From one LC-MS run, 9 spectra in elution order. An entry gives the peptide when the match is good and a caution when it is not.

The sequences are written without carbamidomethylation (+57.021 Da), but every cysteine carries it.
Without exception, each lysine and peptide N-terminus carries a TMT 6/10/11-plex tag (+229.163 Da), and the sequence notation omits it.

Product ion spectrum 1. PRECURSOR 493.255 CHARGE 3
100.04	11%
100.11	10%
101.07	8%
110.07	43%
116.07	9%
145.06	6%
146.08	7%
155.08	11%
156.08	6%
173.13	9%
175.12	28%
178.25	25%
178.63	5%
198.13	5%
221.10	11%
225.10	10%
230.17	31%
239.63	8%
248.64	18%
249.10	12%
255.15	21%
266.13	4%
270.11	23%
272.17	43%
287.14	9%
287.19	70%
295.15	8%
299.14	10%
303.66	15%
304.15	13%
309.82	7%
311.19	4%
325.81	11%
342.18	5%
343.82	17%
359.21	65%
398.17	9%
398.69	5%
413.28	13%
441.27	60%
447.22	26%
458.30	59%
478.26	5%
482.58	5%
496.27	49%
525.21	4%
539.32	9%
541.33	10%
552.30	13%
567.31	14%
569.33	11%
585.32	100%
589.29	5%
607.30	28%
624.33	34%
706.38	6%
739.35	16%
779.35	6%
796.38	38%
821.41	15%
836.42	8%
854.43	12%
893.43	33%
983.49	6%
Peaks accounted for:
175.12 y1
272.17 y2
359.21 y3
496.27 y4
248.64 y4²⁺
624.33 y5
739.35 y6
796.38 y7
398.69 y7²⁺
893.43 y8
447.22 y8²⁺
287.19 b1
585.32 b4
854.43 b7
255.15 y2-NH3
342.18 y3-NH3
478.26 y4-H2O
239.63 y4-H2O²⁺
607.30 y5-NH3
303.66 y5-H2O²⁺
304.15 y5-NH3²⁺
779.35 y7-NH3
567.31 b4-H2O
836.42 b7-H2O
155.08 int(PG)
225.10 int(HS)
266.13 int(QH)
270.11 int(PGD)
299.14 int(P(+15.99)GQ)
398.17 int(QPGD)
101.07 imm. Q
110.07 imm. H
230.17 tag ion
Sequence: GP(+15.99)GQPGDQHSPR (prob. 30%)

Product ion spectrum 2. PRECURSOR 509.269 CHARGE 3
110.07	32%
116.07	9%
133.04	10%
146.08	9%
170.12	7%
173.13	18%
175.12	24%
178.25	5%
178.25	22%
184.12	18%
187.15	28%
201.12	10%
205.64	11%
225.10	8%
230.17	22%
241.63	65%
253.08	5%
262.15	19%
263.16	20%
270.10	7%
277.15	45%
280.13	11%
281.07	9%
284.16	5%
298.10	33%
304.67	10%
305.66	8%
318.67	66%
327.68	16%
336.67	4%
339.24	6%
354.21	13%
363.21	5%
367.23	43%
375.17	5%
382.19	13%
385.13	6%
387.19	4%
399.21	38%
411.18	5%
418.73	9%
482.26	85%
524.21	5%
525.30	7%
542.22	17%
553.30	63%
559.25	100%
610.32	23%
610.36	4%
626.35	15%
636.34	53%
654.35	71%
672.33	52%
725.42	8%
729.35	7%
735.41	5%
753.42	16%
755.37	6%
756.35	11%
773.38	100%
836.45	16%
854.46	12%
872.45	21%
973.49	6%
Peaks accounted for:
175.12 y1
262.15 y2
399.21 y3
559.25 y4
280.13 y4²⁺
672.33 y5
336.67 y5²⁺
773.38 y6
387.19 y6²⁺
872.45 y7
973.49 y8
367.23 b1
184.12 b1²⁺
482.26 b2
241.63 b2²⁺
553.30 b3
277.15 b3²⁺
654.35 b4
327.68 b4²⁺
753.42 b5
854.46 b6
382.19 y3-NH3
542.22 y4-NH3
755.37 y6-H2O
756.35 y6-NH3
636.34 b4-H2O
318.67 b4-H2O²⁺
735.41 b5-H2O
836.45 b6-H2O
418.73 b6-H2O²⁺
339.24 a1
525.30 a3
626.35 a4
725.42 a5
173.13 int(TV-CO)
201.12 int(TV)
225.10 int(HS)
270.10 int(CH-CO)
298.10 int(CH)
375.17 int(TIC)
385.13 int(CHS)
411.18 int(ICH)
110.07 imm. H
133.04 imm. C(cam)
230.17 tag ion
Sequence: HN(+0.98)ATVTICHSR (prob. 99%)
Modifications: deamidation on N2 | Cleavages seen: 10 of 10 | Protein's organism: Desulfitobacterium hafniense | Order not fixed by the main ion series: none

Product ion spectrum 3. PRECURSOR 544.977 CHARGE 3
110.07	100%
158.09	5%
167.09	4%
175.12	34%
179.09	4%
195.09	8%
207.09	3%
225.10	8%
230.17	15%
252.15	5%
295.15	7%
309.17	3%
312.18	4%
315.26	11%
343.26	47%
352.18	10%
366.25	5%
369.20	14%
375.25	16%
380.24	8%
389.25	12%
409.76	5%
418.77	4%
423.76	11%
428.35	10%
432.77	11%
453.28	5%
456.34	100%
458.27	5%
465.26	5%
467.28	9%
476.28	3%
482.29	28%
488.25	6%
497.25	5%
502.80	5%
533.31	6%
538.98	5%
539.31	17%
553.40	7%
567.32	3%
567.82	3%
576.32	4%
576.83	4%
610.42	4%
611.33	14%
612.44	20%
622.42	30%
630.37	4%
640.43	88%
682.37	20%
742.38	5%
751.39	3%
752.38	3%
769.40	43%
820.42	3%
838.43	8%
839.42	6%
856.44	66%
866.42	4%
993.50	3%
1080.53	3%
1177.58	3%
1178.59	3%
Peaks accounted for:
175.12 y1
312.18 y2
369.20 y3
482.29 y4
611.33 y5
682.37 y6
769.40 y7
856.44 y8
993.50 y9
497.25 y9²⁺
1080.53 y10
1177.58 y11
343.26 b1
456.34 b2
553.40 b3
640.43 b4
389.25 b5²⁺
432.77 b6²⁺
476.28 b7²⁺
576.32 b9²⁺
158.09 y1-NH3
295.15 y2-NH3
352.18 y3-NH3
465.26 y4-NH3
751.39 y7-H2O
752.38 y7-NH3
838.43 y8-H2O
839.42 y8-NH3
488.25 y9-H2O²⁺
622.42 b4-H2O
380.24 b5-H2O²⁺
423.76 b6-H2O²⁺
467.28 b7-H2O²⁺
502.80 b8-H2O²⁺
567.32 b9-H2O²⁺
315.26 a1
428.35 a2
612.44 a4
538.98 parent-H2O³⁺
167.09 int(GH-CO)
195.09 int(GH)
207.09 int(SH-H2O)
225.10 int(SH)
110.07 imm. H
230.17 tag ion
567.82 b9-H2O²⁺ isotope
576.83 b9²⁺ isotope
1178.59 y11 isotope
Sequence: LIPSHSSAEIGHR (prob. 99%)
Modifications: only the fixed ones | Cleavages seen: 12 of 12 | Protein's organism: Desulfitobacterium hafniense | Order not fixed by the main ion series: none

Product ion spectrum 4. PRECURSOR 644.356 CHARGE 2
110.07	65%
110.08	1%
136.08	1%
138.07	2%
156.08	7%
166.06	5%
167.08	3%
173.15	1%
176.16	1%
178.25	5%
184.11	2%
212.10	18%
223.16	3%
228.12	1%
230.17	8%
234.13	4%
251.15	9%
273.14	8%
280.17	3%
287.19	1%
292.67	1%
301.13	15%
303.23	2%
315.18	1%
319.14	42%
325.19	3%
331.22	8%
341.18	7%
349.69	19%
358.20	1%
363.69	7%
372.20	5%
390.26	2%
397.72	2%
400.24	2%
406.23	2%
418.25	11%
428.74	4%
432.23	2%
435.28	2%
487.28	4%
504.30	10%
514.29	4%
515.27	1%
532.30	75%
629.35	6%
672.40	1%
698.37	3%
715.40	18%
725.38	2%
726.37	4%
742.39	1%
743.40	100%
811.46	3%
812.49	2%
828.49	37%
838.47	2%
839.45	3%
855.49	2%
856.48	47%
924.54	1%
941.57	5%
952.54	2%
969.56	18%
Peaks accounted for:
319.14 y2
432.23 y3
331.22 b1
418.25 b2
532.30 b3
629.35 b4
743.40 b5
856.48 b6
969.56 b7
301.13 y2-H2O
400.24 b2-H2O
514.29 b3-H2O
515.27 b3-NH3
725.38 b5-H2O
726.37 b5-NH3
838.47 b6-H2O
839.45 b6-NH3
952.54 b7-NH3
303.23 a1
390.26 a2
504.30 a3
715.40 a5
828.49 a6
941.57 a7
184.11 int(NP-CO)
212.10 int(NP)
223.16 int(IH-CO)
251.15 int(IH)
325.19 int(PNI)
110.07 imm. H
136.08 imm. Y
230.17 tag ion
Sequence: TSNPNIIHY (prob. 99%)
Modifications: only the fixed ones | Cleavages seen: 7 of 8 | Protein's organism: Desulfitobacterium hafniense | Order not fixed by the main ion series: H8-Y9

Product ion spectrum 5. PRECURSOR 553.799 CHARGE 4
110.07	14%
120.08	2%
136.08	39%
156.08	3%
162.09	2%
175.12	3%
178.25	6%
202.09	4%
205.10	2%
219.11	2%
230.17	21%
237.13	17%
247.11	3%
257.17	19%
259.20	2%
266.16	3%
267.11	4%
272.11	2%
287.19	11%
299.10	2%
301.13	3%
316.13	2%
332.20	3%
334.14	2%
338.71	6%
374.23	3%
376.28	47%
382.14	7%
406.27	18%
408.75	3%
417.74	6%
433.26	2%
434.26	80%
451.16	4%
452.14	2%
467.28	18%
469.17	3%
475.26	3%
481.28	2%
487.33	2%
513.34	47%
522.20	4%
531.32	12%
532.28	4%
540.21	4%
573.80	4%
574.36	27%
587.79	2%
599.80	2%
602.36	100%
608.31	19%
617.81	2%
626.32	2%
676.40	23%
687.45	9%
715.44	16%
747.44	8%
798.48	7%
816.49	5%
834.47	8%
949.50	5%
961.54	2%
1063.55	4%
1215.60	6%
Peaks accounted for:
376.28 y1
513.34 y2
257.17 y2²⁺
676.40 y3
338.71 y3²⁺
747.44 y4
374.23 y4²⁺
834.47 y5
417.74 y5²⁺
949.50 y6
475.26 y6²⁺
1063.55 y7
532.28 y7²⁺
573.80 y8²⁺
287.19 b1
434.26 b2
531.32 b3
602.36 b4
715.44 b5
816.49 b6
1215.60 y9-H2O
608.31 y9-H2O²⁺
798.48 b6-H2O
961.54 b7-H2O
259.20 a1
406.27 a2
574.36 a4
687.45 a5
301.13 int(YH)
316.13 int(YST(-18.01)-H2O)
334.14 int(YST(-18.01))
110.07 imm. H
120.08 imm. F
136.08 imm. Y
230.17 tag ion
Sequence: GFPAITYST(-18.01)NDSAYHK (prob. 85%)
Modifications: dehydration on T9 | Cleavages seen: 14 of 15 | Protein's organism: Desulfitobacterium hafniense | Order not fixed by the main ion series: Y7-S8

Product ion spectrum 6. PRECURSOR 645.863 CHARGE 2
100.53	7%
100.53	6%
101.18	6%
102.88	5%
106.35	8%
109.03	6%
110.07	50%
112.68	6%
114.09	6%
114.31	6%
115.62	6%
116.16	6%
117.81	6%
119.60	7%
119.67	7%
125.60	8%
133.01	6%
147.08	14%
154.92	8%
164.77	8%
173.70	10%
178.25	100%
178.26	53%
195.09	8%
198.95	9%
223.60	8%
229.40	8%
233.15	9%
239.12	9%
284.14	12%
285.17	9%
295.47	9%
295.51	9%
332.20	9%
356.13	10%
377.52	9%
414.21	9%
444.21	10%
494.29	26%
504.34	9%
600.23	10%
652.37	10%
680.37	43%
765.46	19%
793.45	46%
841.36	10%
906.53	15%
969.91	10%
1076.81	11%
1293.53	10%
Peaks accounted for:
147.08 y1
284.14 y2
494.29 b2
680.37 b3
793.45 b4
906.53 b5
652.37 a3
765.46 a4
110.07 imm. H
Sequence: TYWLLTHQ (prob. 99%)
Modifications: only the fixed ones | Cleavages seen: 6 of 7 | Protein's organism: Desulfitobacterium hafniense | Order not fixed by the main ion series: T1-Y2

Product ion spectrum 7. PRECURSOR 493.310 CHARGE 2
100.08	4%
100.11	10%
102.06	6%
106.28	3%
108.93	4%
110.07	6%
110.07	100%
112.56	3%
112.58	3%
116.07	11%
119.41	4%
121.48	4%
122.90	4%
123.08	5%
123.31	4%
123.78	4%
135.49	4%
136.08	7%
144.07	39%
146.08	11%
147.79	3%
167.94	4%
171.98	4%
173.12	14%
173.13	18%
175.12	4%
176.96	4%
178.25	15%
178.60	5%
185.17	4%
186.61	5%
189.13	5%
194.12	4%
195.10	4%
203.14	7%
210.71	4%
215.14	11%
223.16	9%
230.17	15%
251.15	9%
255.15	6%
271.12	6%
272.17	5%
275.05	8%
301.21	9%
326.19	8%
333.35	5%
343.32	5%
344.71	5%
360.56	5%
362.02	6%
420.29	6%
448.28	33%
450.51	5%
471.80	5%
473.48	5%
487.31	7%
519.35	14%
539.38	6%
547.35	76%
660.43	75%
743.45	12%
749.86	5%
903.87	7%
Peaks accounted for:
189.13 y2
326.19 y3
301.21 b1
448.28 b2
547.35 b3
660.43 b4
420.29 a2
519.35 a3
223.16 int(LH-CO)
251.15 int(LH)
110.07 imm. H
230.17 tag ion
Sequence: AFVLHLG (prob. 80%)

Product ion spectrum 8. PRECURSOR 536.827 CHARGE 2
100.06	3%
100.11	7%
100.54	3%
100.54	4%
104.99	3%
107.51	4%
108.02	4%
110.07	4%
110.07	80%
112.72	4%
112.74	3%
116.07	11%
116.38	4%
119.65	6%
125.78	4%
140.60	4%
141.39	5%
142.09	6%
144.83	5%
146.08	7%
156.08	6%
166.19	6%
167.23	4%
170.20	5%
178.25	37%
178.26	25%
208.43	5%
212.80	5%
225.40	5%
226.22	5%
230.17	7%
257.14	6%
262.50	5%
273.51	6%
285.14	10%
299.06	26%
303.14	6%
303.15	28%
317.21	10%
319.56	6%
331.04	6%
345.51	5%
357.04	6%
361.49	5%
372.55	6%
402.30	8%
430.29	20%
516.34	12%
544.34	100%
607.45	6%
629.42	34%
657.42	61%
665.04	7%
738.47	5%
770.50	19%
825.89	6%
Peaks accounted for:
303.15 y2
317.21 b1
430.29 b2
544.34 b3
657.42 b4
770.50 b5
285.14 y2-H2O
402.30 a2
516.34 a3
629.42 a4
110.07 imm. H
230.17 tag ion
Sequence: SLNIIHF (prob. 85%)
Modifications: only the fixed ones | Cleavages seen: 5 of 6 | Protein's organism: Desulfitobacterium hafniense | Order not fixed by the main ion series: H6-F7

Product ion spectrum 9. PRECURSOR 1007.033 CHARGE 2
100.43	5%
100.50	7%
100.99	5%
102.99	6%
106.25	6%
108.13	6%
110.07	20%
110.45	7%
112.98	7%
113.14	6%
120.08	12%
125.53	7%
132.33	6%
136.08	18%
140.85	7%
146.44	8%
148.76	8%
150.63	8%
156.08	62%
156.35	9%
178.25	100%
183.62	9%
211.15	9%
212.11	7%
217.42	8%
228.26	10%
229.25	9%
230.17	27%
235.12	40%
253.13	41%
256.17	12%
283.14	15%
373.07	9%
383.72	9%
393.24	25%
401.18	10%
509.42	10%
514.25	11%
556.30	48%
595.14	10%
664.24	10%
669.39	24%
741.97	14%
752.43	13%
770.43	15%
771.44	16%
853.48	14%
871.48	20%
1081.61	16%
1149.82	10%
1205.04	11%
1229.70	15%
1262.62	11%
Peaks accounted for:
156.08 y1
253.13 y2
393.24 b1
556.30 b2
669.39 b3
770.43 b4
871.48 b5
1081.61 b7
235.12 y2-H2O
752.43 b4-H2O
853.48 b5-H2O
211.15 int(PI)
212.11 int(PN)
283.14 int(PNA)
110.07 imm. H
120.08 imm. F
136.08 imm. Y
230.17 tag ion
Sequence: YYITTPIFYPNASPH (prob. 99%)
Modifications: only the fixed ones | Cleavages seen: 8 of 14 | Protein's organism: Desulfitobacterium hafniense | Order not fixed by the main ion series: P6-I7, F8-S13

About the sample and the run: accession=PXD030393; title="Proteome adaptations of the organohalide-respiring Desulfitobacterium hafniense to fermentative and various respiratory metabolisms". Sample species: Desulfitobacterium hafniense DCB-2. Recorded for this sample: strain: DCB-2; material: cells; extract: OFF-Gel peptide fraction; fraction: 10. The enzyme used for digestion was trypsin. Spectra were acquired by HCD fragmentation; the instrument was Orbitrap Fusion Lumos.